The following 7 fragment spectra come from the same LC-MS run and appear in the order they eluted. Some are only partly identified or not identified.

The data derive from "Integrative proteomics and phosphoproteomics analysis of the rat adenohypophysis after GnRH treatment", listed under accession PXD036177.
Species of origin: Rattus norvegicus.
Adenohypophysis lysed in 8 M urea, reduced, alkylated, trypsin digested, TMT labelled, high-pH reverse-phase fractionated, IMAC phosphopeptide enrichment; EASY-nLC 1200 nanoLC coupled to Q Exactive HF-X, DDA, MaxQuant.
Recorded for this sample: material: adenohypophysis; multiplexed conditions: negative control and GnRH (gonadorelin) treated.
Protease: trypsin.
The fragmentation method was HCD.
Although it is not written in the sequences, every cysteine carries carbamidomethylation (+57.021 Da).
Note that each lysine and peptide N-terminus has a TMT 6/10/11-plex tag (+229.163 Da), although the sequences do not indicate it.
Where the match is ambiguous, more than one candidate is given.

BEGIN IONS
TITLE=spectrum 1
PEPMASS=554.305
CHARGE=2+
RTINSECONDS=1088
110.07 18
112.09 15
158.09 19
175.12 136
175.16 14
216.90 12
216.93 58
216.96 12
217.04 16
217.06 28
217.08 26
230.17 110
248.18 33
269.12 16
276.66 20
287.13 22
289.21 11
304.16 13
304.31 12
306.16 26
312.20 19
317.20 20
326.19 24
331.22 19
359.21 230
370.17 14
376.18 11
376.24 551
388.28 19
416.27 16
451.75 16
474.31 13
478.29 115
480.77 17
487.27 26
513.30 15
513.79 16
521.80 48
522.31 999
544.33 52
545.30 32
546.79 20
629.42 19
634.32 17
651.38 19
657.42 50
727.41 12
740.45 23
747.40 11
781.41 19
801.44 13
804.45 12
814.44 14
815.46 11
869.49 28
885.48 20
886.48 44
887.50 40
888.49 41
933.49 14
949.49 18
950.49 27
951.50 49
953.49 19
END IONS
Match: SVQLM[Oxidation]ER, probability 0.90
Modified residues: oxidation on M5; Elemental formula: C43[13C]4H83N12[15N]O15S; Monoisotopic mass: 1106.5957 Da; Species: Rattus norvegicus; Precursor neutral mass: 1106.595 Da; Order not shown by the fragments: none
Peak assignments: 522.31 (p-CH4SO++) | 175.12 (y1) | 230.17 (tag ion) | 544.33 (b3) | 657.42 (b4) | 545.30 (p-H2O++) | 869.49 (b6-CH4SO) | 740.45 (b5-CH4SO) | 287.13 (y2-NH3) | 317.20 (b1) | 158.09 (y1-NH3) | 388.28 (a2) | 629.42 (a4) | 416.27 (b2) | 112.09 (immonium R-NH3) | 933.49 (b6) | 304.16 (y2) | 727.41 (y6-CH4SO) | 804.45 (b5) | 289.21 (a1)

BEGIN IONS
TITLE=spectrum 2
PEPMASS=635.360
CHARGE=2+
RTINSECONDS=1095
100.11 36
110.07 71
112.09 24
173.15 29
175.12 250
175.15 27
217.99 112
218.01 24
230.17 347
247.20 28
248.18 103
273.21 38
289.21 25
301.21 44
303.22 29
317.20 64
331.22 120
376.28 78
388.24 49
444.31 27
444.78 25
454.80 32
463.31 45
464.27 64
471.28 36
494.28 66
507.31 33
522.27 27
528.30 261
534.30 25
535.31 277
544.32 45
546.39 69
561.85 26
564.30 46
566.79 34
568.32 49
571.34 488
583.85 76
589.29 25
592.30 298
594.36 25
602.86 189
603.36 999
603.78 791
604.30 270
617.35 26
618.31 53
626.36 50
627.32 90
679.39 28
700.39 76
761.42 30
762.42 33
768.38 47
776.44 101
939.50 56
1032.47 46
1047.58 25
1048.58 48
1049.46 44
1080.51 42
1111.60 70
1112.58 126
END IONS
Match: TYPSESK, probability 0.60
Precursor neutral mass: 1268.705 Da
Peak assignments: 230.17 (tag ion) | 331.22 (b1) | 776.44 (y5) | 376.28 (y1) | 494.28 (b2) | 939.50 (y6) | 626.36 (p-H2O++) | 463.31 (y2) | 303.22 (a1) | 679.39 (y4)

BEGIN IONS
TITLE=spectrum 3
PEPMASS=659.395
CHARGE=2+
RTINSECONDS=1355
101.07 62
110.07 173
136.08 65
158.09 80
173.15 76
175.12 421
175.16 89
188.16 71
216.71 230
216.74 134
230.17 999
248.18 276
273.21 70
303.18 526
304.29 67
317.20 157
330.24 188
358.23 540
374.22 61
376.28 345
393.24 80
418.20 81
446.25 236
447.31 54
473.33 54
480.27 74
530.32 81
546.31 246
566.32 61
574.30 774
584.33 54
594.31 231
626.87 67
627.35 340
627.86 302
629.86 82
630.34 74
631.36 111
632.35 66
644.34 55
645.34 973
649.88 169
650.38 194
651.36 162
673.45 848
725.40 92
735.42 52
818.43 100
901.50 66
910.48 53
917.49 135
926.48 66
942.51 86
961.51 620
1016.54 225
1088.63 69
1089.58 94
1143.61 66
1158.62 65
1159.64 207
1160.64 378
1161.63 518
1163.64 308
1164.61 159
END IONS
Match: SGGVDPTVK, probability 0.99
Modified residues: only the fixed ones; Elemental formula: C52[13C]8H102N12[15N]2O18; Monoisotopic mass: 1316.7706 Da; Species: Rattus norvegicus; Precursor neutral mass: 1316.775 Da; Order not shown by the fragments: G3-V4, P6-V8
Peak assignments: 230.17 (tag ion) | 645.34 (b5) | 673.45 (y4) | 376.28 (y1) | 317.20 (b1) | 942.51 (b8) | 530.32 (b4) | 374.22 (b2)

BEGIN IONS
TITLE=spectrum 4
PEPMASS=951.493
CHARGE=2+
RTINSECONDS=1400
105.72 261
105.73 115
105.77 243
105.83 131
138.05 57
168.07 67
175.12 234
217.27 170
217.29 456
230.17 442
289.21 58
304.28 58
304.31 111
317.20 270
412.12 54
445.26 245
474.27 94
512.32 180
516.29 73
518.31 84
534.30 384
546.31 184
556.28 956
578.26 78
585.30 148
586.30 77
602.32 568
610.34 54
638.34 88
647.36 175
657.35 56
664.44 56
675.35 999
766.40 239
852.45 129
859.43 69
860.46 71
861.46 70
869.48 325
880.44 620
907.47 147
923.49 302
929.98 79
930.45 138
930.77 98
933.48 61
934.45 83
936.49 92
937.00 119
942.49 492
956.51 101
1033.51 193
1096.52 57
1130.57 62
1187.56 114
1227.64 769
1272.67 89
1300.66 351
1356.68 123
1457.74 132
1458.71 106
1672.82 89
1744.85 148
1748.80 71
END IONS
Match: SQTEPSSSPGIPSGVSR, probability 0.99
Modified residues: only the fixed ones; Elemental formula: C76[13C]4H133N22[15N]O30; Monoisotopic mass: 1900.9693 Da; Species: Rattus norvegicus; Precursor neutral mass: 1900.971 Da; Order not shown by the fragments: P5-S6, P12-S16
Peak assignments: 675.35 (b4) | 1227.64 (y13) | 602.32 (y6) | 942.49 (p-H2O++) | 230.17 (tag ion) | 1300.66 (b11) | 869.48 (y9) | 317.20 (b1) | 445.26 (b2) | 175.12 (y1) | 1033.51 (b8) | 546.31 (b3) | 647.36 (a4) | 585.30 (y6-NH3) | 1457.74 (y15) | 852.45 (y9-NH3) | 1356.68 (y14) | 1187.56 (b10) | 956.51 (y10) | 1272.67 (a11) | 518.31 (a3) | 859.43 (b6) | 1130.57 (b9) | 289.21 (a1) | 657.35 (b4-H2O)

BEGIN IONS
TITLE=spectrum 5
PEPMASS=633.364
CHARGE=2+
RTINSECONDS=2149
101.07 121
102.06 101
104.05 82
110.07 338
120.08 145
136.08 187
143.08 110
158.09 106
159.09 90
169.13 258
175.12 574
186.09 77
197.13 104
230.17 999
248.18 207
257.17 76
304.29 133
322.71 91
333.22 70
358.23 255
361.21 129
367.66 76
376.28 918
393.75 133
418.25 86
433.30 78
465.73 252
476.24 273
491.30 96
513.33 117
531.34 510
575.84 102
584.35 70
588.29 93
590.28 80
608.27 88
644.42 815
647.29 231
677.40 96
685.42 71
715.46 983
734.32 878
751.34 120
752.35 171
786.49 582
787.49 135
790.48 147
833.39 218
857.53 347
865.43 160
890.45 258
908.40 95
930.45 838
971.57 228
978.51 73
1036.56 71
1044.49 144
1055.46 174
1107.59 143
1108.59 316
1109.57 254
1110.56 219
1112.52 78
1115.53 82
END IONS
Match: MDLSVDK, probability 0.90
Modified residues: only the fixed ones; Elemental formula: C49[13C]8H98N10[15N]2O17S; Monoisotopic mass: 1264.7103 Da; Precursor neutral mass: 1264.713 Da; Order not shown by the fragments: S4-V5
Peak assignments: 230.17 (tag ion) | 376.28 (y1) | 476.24 (b2) | 890.45 (b6) | 790.48 (y5) | 361.21 (b1) | 491.30 (y2) | 677.40 (y4) | 104.05 (immonium M) | 333.22 (a1)
Looks chimeric with: TSILAAANPVSGHYDR (3+, m/z 634.34): 175.12 (y1) | 418.25 (b2) | 531.34 (b3) | 644.42 (b4) | 647.29 (y5) | 715.46 (b5) | 734.32 (y6) | 786.49 (b6) | 833.39 (y7) | 857.53 (b7) | 930.45 (y8) | 971.57 (b8) | 1044.49 (y9)

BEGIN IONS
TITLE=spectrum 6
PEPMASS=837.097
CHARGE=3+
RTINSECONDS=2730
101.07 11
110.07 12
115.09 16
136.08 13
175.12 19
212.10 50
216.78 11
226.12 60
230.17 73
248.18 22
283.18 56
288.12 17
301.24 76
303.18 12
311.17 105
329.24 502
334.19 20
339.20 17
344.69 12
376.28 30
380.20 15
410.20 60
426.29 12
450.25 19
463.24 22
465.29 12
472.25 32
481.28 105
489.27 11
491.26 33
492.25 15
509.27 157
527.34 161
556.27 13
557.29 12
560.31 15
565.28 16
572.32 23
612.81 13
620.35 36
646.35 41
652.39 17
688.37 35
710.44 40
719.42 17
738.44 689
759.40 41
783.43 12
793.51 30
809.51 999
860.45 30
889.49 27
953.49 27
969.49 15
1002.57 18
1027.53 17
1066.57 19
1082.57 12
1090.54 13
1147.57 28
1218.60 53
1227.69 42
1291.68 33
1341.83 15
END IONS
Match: MQAQATTEGAPQLSM[Oxidation]VGLFQR, probability 0.90
Modified residues: oxidation on M15; Elemental formula: C104[13C]4H178N29[15N]O34S2; Monoisotopic mass: 2508.2668 Da; Species: Rattus norvegicus; Precursor neutral mass: 2508.269 Da; Order not shown by the fragments: M1-Q2, T7-E8, P11-Q12, S14-M15, G17-L18
Peak assignments: 230.17 (tag ion) | 1218.60 (b10) | 1227.69 (y11-CH4SO) | 759.40 (b5) | 646.35 (y11++) | 620.35 (y5) | 688.37 (b4) | 1291.68 (y11) | 472.25 (b2-NH3) | 860.45 (b6) | 1147.57 (b9) | 889.49 (y8-CH4SO) | 953.49 (y8) | 1066.57 (y9) | 175.12 (y1) | 450.25 (y3) | 1002.57 (y9-CH4SO) | 719.42 (y6) | 560.31 (b3) | 1090.54 (b8) | 303.18 (y2) | 101.07 (immonium Q) | 489.27 (b2)

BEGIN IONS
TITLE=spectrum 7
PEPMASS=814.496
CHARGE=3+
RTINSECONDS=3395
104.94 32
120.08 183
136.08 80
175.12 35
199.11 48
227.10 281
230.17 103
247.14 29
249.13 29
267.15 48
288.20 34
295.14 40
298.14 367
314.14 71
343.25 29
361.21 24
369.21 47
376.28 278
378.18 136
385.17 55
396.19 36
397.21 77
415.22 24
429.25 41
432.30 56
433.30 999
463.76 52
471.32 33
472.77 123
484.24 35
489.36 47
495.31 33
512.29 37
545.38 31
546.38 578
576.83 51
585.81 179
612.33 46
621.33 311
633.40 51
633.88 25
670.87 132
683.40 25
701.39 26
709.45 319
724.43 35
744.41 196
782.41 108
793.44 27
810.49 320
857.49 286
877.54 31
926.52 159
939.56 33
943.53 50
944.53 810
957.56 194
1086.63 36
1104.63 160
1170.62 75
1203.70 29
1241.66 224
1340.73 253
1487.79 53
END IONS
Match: ALLLPDHYLVTVMLSGIK, probability 0.90
Modified residues: only the fixed ones; Elemental formula: C109[13C]8H195N23[15N]2O28S; Monoisotopic mass: 2440.4533 Da; Species: Rattus norvegicus; Precursor neutral mass: 2440.466 Da; Order not shown by the fragments: A1-H7, L9-V12, M13-S15
Peak assignments: 546.38 (y3) | 376.28 (y1) | 230.17 (tag ion) | 136.08 (immonium Y) | 576.83 (b8++) | 489.36 (y2) | 724.43 (b11-H2O++) | 495.31 (b7++) | 877.54 (y6)
Looks chimeric with: LQSGELSPEAVFFTYLGK (3+, m/z 815.46): 433.30 (y2) | 471.32 (b2) | 709.45 (y4) | 744.41 (b5) | 810.49 (y5) | 857.49 (b6) | 944.53 (b7) | 957.56 (y6) | 1104.63 (y7) | 1170.62 (b9) | 1203.70 (y8) | 1241.66 (b10) | 1340.73 (b11) | 1487.79 (b12)